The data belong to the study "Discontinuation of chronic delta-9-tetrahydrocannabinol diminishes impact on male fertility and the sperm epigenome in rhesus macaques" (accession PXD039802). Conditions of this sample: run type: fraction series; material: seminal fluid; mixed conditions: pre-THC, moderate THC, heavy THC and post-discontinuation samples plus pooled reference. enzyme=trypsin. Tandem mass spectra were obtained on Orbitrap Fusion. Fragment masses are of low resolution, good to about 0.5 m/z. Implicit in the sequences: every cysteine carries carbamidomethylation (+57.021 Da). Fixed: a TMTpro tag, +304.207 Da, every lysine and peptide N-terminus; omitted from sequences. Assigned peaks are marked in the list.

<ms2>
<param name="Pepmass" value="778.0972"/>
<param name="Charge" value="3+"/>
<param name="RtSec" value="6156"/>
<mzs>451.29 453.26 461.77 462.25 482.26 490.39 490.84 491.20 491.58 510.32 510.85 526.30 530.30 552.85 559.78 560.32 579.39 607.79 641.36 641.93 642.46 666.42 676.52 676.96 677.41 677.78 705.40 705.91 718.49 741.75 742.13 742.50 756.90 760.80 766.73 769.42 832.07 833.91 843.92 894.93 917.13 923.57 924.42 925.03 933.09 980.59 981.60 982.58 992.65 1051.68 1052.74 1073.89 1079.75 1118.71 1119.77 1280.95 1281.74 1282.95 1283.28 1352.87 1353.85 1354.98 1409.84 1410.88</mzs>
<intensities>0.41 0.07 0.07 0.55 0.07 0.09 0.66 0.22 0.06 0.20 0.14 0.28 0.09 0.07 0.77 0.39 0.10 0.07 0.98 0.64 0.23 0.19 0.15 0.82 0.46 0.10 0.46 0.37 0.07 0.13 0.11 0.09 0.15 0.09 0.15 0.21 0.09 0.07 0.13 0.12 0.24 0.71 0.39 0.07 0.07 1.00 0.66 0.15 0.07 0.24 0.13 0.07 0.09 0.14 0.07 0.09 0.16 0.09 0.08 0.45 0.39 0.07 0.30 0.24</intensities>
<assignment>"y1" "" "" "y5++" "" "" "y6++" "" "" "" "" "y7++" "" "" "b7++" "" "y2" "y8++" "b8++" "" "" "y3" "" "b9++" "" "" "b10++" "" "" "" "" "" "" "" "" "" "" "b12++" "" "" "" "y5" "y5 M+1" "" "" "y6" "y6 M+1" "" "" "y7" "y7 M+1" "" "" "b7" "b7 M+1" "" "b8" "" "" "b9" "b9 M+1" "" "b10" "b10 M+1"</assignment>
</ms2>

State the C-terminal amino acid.
Residue: lysine (K).

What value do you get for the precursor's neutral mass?
The m/z less the proton mass (1.00728), all multiplied by 3, is 2331.270 Da.

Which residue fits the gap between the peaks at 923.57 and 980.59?
Spacing 57.02 -> glycine (G), residue mass 57.02.

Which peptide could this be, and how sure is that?
YPLLLDVYAGPCSQK
Conf.: very strong

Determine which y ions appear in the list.
y1, y2, y3, y5, y6, y7 and y8.

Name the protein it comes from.
Dipeptidyl peptidase 4 (DPP4, F6VRB0), residues 540 to 554; the same sequence is also encoded elsewhere (other genes: 1).

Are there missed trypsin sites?
No, none.